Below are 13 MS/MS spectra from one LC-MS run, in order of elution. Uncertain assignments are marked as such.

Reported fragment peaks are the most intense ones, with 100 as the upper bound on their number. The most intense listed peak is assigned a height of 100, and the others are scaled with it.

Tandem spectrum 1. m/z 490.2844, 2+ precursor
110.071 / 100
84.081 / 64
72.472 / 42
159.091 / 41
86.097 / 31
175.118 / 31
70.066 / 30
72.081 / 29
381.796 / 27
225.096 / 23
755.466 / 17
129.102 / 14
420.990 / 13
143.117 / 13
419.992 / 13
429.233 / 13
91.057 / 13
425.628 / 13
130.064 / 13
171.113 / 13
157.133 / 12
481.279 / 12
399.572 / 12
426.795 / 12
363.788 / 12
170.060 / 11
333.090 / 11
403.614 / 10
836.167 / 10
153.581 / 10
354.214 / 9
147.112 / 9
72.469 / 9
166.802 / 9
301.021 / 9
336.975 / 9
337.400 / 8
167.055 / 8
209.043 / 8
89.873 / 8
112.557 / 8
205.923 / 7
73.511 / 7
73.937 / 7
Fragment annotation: 175.12 = y1, 755.47 = y7, 225.10 = b2, 354.21 = y3-NH3, 481.28 = precursor-H2O^2+, 70.07 = immonium P, 72.08 = immonium V, 86.10 = immonium L/I, 110.07 = immonium H
Ranked matches: {"HSLATVPVR": "favoured, 75%"}

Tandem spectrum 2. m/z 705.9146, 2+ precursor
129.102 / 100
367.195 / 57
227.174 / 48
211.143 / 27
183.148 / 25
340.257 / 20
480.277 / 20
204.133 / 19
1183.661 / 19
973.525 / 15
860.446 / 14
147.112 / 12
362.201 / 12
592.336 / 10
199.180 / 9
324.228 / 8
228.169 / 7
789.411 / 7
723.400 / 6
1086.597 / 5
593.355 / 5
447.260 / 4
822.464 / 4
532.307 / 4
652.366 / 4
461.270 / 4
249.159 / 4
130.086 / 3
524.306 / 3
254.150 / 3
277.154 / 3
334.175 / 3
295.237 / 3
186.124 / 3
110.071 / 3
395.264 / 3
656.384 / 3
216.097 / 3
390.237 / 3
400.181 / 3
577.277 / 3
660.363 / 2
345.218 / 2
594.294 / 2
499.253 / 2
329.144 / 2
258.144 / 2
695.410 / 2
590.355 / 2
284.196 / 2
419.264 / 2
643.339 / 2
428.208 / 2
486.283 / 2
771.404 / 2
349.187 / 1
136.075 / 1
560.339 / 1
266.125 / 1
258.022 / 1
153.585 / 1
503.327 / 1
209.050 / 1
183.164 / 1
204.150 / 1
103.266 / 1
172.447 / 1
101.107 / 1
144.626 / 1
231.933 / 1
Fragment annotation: 147.11 = y1, 362.20 = y3, 461.27 = y4, 532.31 = y5, 660.36 = y6, 789.41 = y7, 860.45 = y8, 973.53 = y9, 1086.60 = y10, 1183.66 = y11, 592.34 = y11^2+, 656.38 = y12^2+, 228.17 = b2, 129.10 = y1-H2O, 130.09 = y1-NH3, 258.14 = y2-NH3, 643.34 = y6-NH3, 771.40 = y7-H2O, 211.14 = b2-NH3, 324.23 = PLL internal, 329.14 = AEQ internal, 395.26 = PLLA internal, 400.18 = AEQA internal, 428.21 = EQAV internal, 524.31 = PLLAE internal, 652.37 = PLLAEQ internal, 101.11 = immonium K
Ranked matches: {"VKPLLAEQAVSQK": "secure, 99%"}
Mods: none
Precursor mass error: -6.8 ppm
Protein match: RND efflux system, membrane fusion protein (NITMOv2_0024, A0A0K2G6A9)

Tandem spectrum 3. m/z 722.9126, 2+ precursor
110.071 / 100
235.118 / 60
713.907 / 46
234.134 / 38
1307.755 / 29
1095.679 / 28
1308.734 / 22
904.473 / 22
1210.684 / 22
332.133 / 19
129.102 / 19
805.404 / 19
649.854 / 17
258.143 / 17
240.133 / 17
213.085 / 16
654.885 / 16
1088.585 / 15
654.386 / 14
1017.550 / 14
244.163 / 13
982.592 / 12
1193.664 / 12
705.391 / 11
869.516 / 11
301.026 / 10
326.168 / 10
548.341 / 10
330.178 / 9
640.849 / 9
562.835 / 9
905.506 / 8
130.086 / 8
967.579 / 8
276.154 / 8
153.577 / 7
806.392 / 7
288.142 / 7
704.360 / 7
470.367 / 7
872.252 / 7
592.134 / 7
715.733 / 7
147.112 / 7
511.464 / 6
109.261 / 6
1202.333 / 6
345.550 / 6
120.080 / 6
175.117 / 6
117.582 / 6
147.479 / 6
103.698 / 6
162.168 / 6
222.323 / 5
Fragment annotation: 147.11 = y1, 276.15 = y2, 869.52 = y7, 982.59 = y8, 1095.68 = y9, 548.34 = y9^2+, 1210.68 = y10, 1307.76 = y11, 654.39 = y11^2+, 235.12 = b2, 704.36 = b6, 649.85 = b11^2+, 129.10 = y1-H2O, 130.09 = y1-NH3, 258.14 = y2-H2O, 1193.66 = y10-NH3, 332.13 = b3-H2O, 640.85 = b11-H2O^2+, 713.91 = precursor-H2O^2+, 213.09 = PD internal, 326.17 = PDL internal, 110.07 = immonium H, 654.89 = y11^2+ isotope
Ranked matches: {"HPDLIQRPIVEK": "secure, 99%"}
Mods: none
Precursor mass error: -6.3 ppm
Protein match: Arsenate reductase (arsC, A0A0K2GC24)

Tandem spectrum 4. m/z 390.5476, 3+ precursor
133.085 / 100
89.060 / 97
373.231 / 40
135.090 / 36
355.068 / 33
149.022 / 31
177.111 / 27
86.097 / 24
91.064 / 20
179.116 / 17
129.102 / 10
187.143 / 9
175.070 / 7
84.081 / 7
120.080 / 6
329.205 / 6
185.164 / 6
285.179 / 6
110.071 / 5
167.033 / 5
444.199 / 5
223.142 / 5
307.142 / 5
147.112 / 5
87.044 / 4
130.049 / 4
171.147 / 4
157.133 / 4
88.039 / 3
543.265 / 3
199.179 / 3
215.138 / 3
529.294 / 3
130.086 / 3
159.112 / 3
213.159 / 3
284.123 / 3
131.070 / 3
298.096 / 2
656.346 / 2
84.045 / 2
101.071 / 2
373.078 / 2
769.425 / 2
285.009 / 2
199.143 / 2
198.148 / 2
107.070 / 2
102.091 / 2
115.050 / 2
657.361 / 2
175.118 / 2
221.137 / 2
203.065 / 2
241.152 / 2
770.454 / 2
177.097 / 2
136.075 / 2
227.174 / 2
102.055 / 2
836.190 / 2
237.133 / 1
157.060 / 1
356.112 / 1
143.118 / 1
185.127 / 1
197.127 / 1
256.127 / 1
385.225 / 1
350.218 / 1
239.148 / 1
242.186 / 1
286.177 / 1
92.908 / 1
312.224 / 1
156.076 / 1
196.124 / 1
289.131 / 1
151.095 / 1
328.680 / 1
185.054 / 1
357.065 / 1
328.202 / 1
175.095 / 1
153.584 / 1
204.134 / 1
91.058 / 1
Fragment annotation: 147.11 = y1, 307.14 = y2, 444.20 = y3, 543.27 = y4, 656.35 = y5, 328.68 = y5^2+, 769.43 = y6, 385.23 = y6^2+, 203.07 = b2, 129.10 = y1-H2O, 130.09 = y1-NH3, 289.13 = y2-H2O, 185.05 = b2-H2O, 284.12 = b3-H2O, 88.04 = a1, 175.07 = a2, 84.08 = immonium K-NH3, 86.10 = immonium L/I, 110.07 = immonium H
Ranked matches: {"DSVVLLVHC[Carbamidomethyl]K": "probable, 90%"}
Mods: carbamidomethylation on C9
Precursor mass error: -5.5 ppm
Protein match: Formyltetrahydrofolate deformylase (purU, A0A0K2G6V3)

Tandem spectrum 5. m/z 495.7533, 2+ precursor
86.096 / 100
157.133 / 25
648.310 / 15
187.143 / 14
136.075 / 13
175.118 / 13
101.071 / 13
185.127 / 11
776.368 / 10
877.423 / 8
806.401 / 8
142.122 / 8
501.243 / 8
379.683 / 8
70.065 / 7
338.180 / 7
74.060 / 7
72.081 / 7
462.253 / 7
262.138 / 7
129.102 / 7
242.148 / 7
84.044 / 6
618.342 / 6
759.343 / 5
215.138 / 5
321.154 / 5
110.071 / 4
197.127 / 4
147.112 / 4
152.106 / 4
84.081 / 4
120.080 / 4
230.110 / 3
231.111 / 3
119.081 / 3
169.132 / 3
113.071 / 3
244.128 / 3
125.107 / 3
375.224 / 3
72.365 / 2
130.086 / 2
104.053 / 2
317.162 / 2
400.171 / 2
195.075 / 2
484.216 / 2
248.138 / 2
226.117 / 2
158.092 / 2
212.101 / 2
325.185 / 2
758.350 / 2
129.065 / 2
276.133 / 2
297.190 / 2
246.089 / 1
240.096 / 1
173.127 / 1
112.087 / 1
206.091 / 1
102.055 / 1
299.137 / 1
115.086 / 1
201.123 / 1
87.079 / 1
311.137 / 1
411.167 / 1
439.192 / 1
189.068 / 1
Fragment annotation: 175.12 = y1, 338.18 = y2, 501.24 = y3, 648.31 = y4, 776.37 = y5, 877.42 = y6, 215.14 = b2, 158.09 = y1-NH3, 321.15 = y2-NH3, 484.22 = y3-NH3, 759.34 = y5-NH3, 197.13 = b2-H2O, 325.19 = b3-H2O, 187.14 = a2, 212.10 = TQ-H2O internal, 230.11 = TQ internal, 248.14 = QF-CO internal, 276.13 = QF internal, 311.14 = FY internal, 439.19 = QFY internal, 74.06 = immonium T, 84.04 = immonium Q-NH3, 86.10 = immonium L/I, 101.07 = immonium Q, 112.09 = immonium R-NH3, 120.08 = immonium F, 136.08 = immonium Y
Ranked matches: {"LTQFYYR": "secure, 99%"}
Mods: none
Precursor mass error: -5.1 ppm
Protein match: Uncharacterized protein (NITMOv2_1458, A0A0K2GAB3)
Likely co-fragmented peptide: LAGMGVSIDK (2+), giving 147.11 = y1, 185.13 = b2, 242.15 = b3, 262.14 = y2, 375.22 = y3, 462.25 = y4, 618.34 = y6, 806.40 = y8

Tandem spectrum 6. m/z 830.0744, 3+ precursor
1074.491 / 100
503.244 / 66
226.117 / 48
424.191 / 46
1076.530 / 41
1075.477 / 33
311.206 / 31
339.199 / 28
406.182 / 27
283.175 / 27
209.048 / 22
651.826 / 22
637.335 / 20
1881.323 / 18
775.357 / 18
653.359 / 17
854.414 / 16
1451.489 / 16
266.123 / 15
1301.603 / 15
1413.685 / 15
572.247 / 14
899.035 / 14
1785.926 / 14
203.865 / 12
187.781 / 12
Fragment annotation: 503.24 = y5, 775.36 = y9, 1074.49 = y12, 266.12 = b3, 424.19 = b5, 1076.53 = b12, 406.18 = b5-H2O, 226.12 = APG internal, 283.18 = PGK internal, 339.20 = LAPG internal
Ranked matches: {"AGHSAPAKGDLAPGAIPAMAGGSPGKDS": "uncertain, 60%"}

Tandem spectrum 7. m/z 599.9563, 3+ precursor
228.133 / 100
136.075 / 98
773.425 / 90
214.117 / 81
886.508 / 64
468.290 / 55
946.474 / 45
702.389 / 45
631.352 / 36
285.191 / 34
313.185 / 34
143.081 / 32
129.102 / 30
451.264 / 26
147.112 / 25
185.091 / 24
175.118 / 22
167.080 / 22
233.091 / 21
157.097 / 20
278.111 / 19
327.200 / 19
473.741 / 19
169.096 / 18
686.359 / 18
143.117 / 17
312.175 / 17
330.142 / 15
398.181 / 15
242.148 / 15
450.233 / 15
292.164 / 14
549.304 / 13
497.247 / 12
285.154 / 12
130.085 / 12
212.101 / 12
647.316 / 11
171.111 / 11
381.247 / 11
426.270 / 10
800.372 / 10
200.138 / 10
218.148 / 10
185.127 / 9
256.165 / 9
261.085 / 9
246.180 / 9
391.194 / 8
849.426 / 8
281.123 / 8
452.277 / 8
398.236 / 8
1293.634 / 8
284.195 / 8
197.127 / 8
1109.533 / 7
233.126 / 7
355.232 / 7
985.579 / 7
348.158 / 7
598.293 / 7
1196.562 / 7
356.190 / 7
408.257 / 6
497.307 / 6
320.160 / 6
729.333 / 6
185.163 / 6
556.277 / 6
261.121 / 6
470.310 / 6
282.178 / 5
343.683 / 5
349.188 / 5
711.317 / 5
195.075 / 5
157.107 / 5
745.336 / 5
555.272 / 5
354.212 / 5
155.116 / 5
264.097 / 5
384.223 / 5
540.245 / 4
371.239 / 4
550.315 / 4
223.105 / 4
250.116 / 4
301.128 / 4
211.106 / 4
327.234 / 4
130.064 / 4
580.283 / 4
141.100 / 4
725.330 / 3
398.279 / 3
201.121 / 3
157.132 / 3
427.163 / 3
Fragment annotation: 147.11 = y1, 218.15 = y2, 1196.56 = y12, 946.47 = b10, 473.74 = b10^2+, 129.10 = y1-H2O, 130.09 = y1-NH3, 201.12 = y2-NH3, 580.28 = b12-NH3^2+
Ranked matches: {"KLAGMTGTADTEAGEFAK": "uncertain, 60%"}

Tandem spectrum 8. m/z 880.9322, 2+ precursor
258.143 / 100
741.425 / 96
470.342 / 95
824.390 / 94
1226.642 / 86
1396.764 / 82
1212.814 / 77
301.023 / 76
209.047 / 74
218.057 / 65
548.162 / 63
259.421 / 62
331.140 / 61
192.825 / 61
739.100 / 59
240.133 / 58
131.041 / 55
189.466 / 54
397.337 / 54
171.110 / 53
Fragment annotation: 824.39 = y15^2+, 171.11 = b2, 258.14 = b3, 741.43 = b7, 1226.64 = b11, 1396.76 = b13, 240.13 = b3-H2O, 331.14 = LGC[Carbamidomethyl] internal
Ranked matches: {"IGSVEVRPMKELGC[Carbamidomethyl]AD": "probable, 90%"}
Mods: carbamidomethylation on C14
Precursor mass error: -5.6 ppm
Protein match: YCII-related domain-containing protein (NITMOv2_0457, A0A0K2G7F8)

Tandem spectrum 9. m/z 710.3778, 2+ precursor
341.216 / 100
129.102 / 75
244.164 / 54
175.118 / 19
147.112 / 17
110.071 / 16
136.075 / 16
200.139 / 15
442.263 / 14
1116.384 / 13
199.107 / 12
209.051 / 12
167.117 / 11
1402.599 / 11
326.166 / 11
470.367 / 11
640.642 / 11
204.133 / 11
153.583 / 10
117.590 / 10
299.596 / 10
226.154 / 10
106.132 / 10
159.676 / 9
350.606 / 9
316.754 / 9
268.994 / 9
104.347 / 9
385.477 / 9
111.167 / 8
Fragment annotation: 147.11 = y1, 244.16 = y2, 341.22 = y3, 442.26 = y4, 129.10 = y1-H2O, 226.15 = y2-H2O, 136.08 = immonium Y
Ranked matches: {"KMEEYLAITPPK": "probable, 90%"}
Mods: none
Precursor mass error: -4.9 ppm
Protein match: Metal-dependent carboxypeptidase (NITMOv2_0918, A0A0K2G9S9)

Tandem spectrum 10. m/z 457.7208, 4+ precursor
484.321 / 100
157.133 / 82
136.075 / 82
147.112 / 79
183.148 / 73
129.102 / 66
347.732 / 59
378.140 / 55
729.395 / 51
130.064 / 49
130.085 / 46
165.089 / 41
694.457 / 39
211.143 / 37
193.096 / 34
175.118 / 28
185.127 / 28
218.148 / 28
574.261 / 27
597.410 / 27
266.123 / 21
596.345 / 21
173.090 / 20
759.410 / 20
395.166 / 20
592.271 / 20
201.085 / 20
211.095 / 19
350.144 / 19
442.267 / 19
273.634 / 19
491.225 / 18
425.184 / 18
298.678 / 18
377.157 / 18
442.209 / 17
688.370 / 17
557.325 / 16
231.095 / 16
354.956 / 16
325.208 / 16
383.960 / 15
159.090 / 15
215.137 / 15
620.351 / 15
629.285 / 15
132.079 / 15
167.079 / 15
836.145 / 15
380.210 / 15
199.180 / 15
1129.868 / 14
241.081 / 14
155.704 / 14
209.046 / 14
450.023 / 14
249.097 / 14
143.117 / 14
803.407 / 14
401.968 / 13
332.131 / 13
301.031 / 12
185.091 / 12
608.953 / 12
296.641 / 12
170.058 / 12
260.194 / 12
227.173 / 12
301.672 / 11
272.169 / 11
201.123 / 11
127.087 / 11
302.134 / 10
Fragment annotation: 147.11 = y1, 218.15 = y2, 596.35 = y5, 298.68 = y5^2+, 759.41 = y6, 380.21 = y6^2+, 395.17 = b3, 129.10 = y1-H2O, 130.09 = y1-NH3, 201.12 = y2-NH3, 442.27 = y4-NH3, 241.08 = b2-NH3, 377.16 = b3-H2O, 378.14 = b3-NH3, 491.23 = b4-NH3, 592.27 = b5-NH3, 296.64 = b5-NH3^2+, 302.13 = TAE internal, 136.08 = immonium Y
Ranked matches: {"QEHITAEEMYHQLAK": "probable, 90%"}
Mods: none
Precursor mass error: -4.4 ppm
Protein match: Ferric uptake regulation protein (fur, A0A0K2G8T7)

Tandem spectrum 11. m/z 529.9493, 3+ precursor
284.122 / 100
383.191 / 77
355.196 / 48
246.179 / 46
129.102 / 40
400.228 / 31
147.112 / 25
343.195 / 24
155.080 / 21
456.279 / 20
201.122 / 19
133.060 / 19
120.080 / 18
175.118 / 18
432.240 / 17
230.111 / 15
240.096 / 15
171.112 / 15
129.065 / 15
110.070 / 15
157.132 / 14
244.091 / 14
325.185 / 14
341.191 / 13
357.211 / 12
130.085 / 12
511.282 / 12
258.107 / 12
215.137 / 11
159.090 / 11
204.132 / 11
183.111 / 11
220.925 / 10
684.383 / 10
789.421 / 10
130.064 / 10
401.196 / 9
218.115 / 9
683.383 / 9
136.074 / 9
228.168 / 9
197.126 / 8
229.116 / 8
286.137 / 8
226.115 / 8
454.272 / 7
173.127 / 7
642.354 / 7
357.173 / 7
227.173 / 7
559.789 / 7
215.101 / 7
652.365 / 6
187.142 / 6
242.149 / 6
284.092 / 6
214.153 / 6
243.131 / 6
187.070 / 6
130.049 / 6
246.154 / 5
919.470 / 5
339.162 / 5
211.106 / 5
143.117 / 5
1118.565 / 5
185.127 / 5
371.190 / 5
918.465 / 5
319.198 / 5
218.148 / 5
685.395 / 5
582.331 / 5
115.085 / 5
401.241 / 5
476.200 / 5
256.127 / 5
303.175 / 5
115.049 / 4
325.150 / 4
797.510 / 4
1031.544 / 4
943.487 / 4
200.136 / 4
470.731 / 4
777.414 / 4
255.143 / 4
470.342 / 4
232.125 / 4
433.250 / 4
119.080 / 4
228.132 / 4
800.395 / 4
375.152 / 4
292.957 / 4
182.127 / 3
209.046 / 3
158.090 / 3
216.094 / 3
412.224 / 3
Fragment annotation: 147.11 = y1, 218.15 = y2, 319.20 = y3, 652.37 = y6, 789.42 = y7, 918.47 = y8, 1031.54 = y9, 1118.57 = y10, 559.79 = y10^2+, 171.11 = b2, 242.15 = b3, 357.17 = b4, 129.10 = y1-H2O, 130.09 = y1-NH3, 201.12 = y2-NH3, 339.16 = b4-H2O, 143.12 = a2, 214.15 = a3, 110.07 = immonium H, 136.07 = immonium Y, 919.47 = y8 isotope
Ranked matches: {"LGADISIEHGYITAK": "secure, 99%"}
Mods: none
Precursor mass error: -2.7 ppm
Protein match: UDP-N-acetylglucosamine 1-carboxyvinyltransferase (murA, A0A0K2G8H1)
Likely co-fragmented peptide: KILEEAMQLEPGAR (3+), giving 175.12 = y1, 246.15 = y2, 303.18 = y3, 400.23 = y4, 642.35 = y6, 943.49 = b8

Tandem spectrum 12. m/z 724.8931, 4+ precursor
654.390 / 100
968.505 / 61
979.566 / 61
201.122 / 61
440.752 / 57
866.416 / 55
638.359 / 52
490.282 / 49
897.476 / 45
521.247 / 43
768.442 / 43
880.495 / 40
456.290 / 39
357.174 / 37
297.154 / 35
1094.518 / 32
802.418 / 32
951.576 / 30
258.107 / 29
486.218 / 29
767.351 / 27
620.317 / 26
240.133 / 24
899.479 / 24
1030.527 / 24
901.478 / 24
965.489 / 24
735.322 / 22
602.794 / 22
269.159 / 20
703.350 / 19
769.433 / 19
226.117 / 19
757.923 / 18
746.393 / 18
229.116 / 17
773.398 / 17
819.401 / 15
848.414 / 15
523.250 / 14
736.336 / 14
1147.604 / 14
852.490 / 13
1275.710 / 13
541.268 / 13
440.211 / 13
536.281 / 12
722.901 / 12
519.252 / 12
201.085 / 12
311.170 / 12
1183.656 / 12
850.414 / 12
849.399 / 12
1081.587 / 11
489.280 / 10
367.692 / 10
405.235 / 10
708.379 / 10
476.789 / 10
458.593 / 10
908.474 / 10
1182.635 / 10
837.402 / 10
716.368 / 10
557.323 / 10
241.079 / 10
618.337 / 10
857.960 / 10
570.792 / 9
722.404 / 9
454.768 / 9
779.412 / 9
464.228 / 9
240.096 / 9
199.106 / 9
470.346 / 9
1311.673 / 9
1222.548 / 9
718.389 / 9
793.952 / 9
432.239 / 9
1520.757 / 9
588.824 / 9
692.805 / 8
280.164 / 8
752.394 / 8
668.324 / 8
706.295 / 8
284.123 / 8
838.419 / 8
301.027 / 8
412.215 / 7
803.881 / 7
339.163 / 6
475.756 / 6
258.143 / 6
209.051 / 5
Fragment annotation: 456.29 = y4, 654.39 = y6, 768.44 = y7, 897.48 = y8, 968.51 = y9, 1081.59 = y10, 1182.64 = y11, 1311.67 = y12, 405.24 = b8^2+, 880.50 = b9, 440.75 = b9^2+, 979.57 = b10, 490.28 = b10^2+, 1275.71 = b14, 638.36 = b14^2+, 722.40 = b16^2+, 757.92 = b17^2+, 857.96 = b19^2+, 908.47 = b20^2+, 475.76 = y9-H2O^2+, 718.39 = y14-H2O^2+, 802.42 = y16-H2O^2+, 838.42 = y17-NH3^2+, 297.15 = b3-H2O, 311.17 = b6-H2O^2+, 432.24 = b9-NH3^2+, 899.48 = b20-H2O^2+, 199.11 = PT internal, 201.09 = AE internal, 226.12 = PAG internal, 240.13 = APA internal, 440.21 = PAAAE internal, 722.90 = b16^2+ isotope
Ranked matches: {"KADRPAVAAVPAGAPAAAETIAENPTPAIR": "probable, 90%"}
Mods: none
Precursor mass error: -4.6 ppm
Protein match: Uncharacterized protein (NITMOv2_0744, A0A0K2G8B8)
Likely co-fragmented peptide: DIQEVVM[Oxidation]VGGMTR (2+), giving 229.12 = b2, 357.17 = b3, 464.23 = y4, 486.22 = b4, 521.25 = y5, 620.32 = y6, 767.35 = y7, 866.42 = y8, 965.49 = y9

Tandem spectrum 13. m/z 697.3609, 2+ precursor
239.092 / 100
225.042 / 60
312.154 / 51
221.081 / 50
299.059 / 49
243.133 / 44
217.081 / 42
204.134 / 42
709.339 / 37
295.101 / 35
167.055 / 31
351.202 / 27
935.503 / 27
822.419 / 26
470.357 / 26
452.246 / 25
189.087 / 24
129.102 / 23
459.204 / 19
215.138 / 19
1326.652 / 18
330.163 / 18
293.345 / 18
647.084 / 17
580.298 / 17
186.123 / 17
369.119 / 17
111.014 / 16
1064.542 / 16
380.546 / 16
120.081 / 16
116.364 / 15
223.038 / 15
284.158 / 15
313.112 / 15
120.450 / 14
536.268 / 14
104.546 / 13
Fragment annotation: 204.13 = y2, 351.20 = y3, 452.25 = y4, 580.30 = y5, 709.34 = y6, 822.42 = y7, 935.50 = y8, 1064.54 = y9, 217.08 = b2, 330.16 = b3, 459.20 = b4, 129.10 = y1-H2O, 186.12 = y2-H2O, 312.15 = b3-H2O, 189.09 = a2, 120.08 = immonium F
Ranked matches: {"DTIELIEQTFGK": "secure, 99%"}
Mods: none
Precursor mass error: -4.6 ppm
Protein match: Putative Peptidase M16 (NITMOv2_4603, A0A0K2GJ59)

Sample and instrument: Sample species: Nitrospira moscoviensis. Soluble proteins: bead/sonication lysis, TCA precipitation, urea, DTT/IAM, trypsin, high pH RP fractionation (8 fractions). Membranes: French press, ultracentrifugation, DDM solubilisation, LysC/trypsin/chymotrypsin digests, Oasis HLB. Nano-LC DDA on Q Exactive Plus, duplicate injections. Sample details: run type: fraction series; strain: M-1; genome: NZ_CP011801.1; material: cells; medium: NOB mineral salts medium with nitrite; setting: membrane bioreactor, steady state; extract: soluble protein fraction, high pH reversed-phase fractionated; fraction: high pH fraction 4. Enzyme: trypsin.